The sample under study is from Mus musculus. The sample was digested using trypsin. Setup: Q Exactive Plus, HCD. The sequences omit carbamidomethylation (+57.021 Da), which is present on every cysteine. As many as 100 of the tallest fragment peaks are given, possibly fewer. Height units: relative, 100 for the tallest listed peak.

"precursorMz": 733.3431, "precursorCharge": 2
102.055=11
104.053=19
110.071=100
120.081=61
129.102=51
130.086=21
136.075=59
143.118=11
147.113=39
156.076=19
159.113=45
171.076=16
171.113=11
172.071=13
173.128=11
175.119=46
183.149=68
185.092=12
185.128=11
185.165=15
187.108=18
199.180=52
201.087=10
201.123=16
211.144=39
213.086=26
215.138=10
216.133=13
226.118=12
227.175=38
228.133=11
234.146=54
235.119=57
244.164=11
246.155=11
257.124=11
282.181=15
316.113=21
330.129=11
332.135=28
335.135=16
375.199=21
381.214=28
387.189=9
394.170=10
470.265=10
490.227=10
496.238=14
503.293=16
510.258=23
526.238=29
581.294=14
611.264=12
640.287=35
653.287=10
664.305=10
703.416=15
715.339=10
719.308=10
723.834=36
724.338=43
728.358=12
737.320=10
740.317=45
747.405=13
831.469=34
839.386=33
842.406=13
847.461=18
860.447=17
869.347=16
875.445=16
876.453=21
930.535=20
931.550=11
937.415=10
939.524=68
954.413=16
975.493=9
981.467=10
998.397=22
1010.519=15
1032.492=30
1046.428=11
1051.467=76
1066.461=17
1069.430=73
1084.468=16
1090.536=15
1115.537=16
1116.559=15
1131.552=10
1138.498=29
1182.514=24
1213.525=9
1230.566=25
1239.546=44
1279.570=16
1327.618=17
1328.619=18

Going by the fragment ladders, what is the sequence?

The precursor, m/z 733.3431 with charge state 2+, has neutral mass 1464.672 Da.

y ladder as read from the C-terminus, with water plus a proton (19.018) as the base:
y1 147.113: +128.095 = K
y2 234.146: +87.033 = S
y4 496.238: +262.092 = tentatively D + F, or M + M, order unknown
y5 611.264: +115.026 = D
y6 740.317: +129.053 = E
y7 869.347: +129.030 = E
y8 998.397: +129.050 = E
y9 1069.430: +71.033 = A
y10 1182.514: +113.084 = L/I
y11 1279.570: +97.056 = P
What is left from the last y ion to MH+: 186.11 = tentatively S + V, order unknown

These singly charged ions give only part of the sequence: (186.11 Da)PLAEEED(262.092 Da)SK. L stands for leucine or isoleucine, which have the same mass.

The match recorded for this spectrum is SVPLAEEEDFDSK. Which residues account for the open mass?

186.11 = SV (calculated 186.100)
262.092 = FD (calculated 262.095)
Total: 1464.662 Da calculated, 1464.672 Da from the precursor.

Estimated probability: 0.90
Marked peaks:
102.055: imm E
120.081: imm F
129.102: y(1)-H2O
130.086: y(1)-NH3
147.113: y(1)
159.113: a(2)
187.108: b(2)
216.133: y(2)-H2O
234.146: y(2)
282.181: int(PLA)
330.129: int(AEE)
496.238: y(4)
611.264: y(5)
640.287: y(11)++
724.338: parent-H2O++
740.317: y(6)
869.347: y(7)
998.397: y(8)
1069.430: y(9)
1182.514: y(10)
1279.570: y(11)
Probable second peptide in the scan: HPDSSVNFAEFSK [z=2] - b(2) 235.119, y(3) 381.214, y(4) 510.258, y(5) 581.294, y(6) 728.358, b(7) 737.320, y(7) 842.406, b(10) 1084.468, y(10) 1115.537, y(11) 1230.566, y(12) 1327.618